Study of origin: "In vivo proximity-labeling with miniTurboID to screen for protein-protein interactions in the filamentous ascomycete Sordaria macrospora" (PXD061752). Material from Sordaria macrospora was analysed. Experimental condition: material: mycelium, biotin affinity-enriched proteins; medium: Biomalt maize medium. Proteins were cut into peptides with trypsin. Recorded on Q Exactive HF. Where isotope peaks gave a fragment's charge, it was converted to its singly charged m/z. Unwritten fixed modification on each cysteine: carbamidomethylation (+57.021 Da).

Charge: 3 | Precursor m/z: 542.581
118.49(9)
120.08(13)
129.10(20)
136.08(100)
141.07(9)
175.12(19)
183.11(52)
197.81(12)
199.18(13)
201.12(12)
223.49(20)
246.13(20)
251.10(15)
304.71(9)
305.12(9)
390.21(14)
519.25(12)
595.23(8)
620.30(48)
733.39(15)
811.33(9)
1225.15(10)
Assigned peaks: 136.08 immonium Y; 620.30 y5; 175.12 y1; 733.39 y6; 390.21 y3; 201.12 a2; 519.25 y4
Candidate peptides:
- EVDYEDAALTENTR (confidence 0.90)
Modifications: none | Elemental formula: C67H104N18O29 | Calculated mass: 1624.7217 Da | Intensity explained: 49% | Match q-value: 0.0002 | Species: Sordaria macrospora | Observed mass: 1624.721 Da